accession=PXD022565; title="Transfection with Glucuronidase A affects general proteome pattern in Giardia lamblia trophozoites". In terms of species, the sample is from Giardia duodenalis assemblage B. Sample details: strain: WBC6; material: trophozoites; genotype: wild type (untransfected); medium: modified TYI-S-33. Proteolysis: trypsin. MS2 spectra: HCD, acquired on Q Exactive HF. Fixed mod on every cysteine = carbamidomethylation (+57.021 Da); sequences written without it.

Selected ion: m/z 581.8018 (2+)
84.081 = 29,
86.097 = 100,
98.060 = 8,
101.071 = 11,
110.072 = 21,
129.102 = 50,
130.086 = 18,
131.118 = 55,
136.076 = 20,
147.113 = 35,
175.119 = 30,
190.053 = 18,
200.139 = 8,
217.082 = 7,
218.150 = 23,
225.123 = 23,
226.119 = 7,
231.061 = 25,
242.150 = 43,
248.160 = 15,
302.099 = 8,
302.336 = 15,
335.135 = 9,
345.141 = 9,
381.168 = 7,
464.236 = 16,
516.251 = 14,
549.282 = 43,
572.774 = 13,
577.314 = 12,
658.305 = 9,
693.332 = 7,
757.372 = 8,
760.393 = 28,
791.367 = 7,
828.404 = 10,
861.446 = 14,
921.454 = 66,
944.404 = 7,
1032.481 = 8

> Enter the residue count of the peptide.
10 amino acid residues.

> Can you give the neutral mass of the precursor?
Result 1161.589 Da; calc: (m/z − 1.00728) × 2.

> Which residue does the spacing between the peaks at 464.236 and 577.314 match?
The step is 113.078; leucine or isoleucine (L/I) has residue mass 113.084 and matches it.

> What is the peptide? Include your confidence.
LQSEQLSETK 99%

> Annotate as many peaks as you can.
147.11 is y(1) +K, 248.16 is y(2) +T, 464.24 is y(4) +SE, 577.31 is y(5) +L, 921.45 is y(8) +SEQ, 242.15 is b(2) +LQ, 129.10 is y(1)-H2O, 130.09 is y(1)-NH3, 1032.48 is y(9)-NH3, 516.25 is y(9)-H2O 2+, 225.12 is b(2)-NH3, 217.08 is int. SE, 345.14 is int. QSE, 84.08 is Imm-K-NH3, 86.10 is Imm-L/I, 101.07 is Imm-Q

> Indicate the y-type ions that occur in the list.
y1, y2, y4, y5 and y8.

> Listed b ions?
b2.

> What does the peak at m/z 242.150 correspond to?
The identity of the m/z 242.150 peak is b(2): the first 2 residues (LQ), charge 1+.

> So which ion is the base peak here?
The ion observed at m/z 86.097 is Imm-L/I. It represents the immonium ion of leucine or isoleucine.